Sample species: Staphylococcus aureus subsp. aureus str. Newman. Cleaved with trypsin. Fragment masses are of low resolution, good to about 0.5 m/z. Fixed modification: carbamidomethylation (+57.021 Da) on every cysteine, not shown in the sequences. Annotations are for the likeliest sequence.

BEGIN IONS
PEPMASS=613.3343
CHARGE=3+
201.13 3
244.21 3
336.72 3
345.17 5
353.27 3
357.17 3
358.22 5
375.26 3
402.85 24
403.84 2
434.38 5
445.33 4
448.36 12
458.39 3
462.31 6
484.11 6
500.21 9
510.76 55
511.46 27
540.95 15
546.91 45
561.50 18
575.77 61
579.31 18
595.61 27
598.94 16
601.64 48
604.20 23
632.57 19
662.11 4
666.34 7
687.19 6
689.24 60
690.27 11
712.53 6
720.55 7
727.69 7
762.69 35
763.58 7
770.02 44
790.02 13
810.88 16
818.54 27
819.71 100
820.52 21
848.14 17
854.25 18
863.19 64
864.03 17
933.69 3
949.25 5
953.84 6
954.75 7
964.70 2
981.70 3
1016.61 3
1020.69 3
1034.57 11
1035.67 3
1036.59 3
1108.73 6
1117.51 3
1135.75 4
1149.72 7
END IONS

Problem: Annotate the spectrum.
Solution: b2 = 201.13, y7²⁺ = 402.85, b4-NH3 = 445.33, y4 = 448.36, b4 = 462.31, y9²⁺ = 510.76, y14-H2O³⁺ = 540.95, y14³⁺ = 546.91, y5 = 561.50, b10²⁺ or y15³⁺ = 575.77, y11²⁺ = 632.57, y12²⁺ = 689.24, y13²⁺ = 762.69, b14²⁺ = 790.02, y14-H2O²⁺ or y14-NH3²⁺ = 810.88, b7 = 818.54, y14²⁺ = 819.71, y15-H2O²⁺ = 854.25, y15²⁺ = 863.19, y8 = 933.69, b9-H2O = 1016.61, y9 = 1020.69, b9 = 1034.57, b9 M+1 = 1035.67, y10 = 1135.75, b10 = 1149.72

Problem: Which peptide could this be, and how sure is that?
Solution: LSNFLKDSEDKLTSIK (confidence 0.99)

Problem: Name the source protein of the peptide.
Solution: Polyribonucleotide nucleotidyltransferase (NWMN_0470, A0A0H3K746), residues 104 to 119.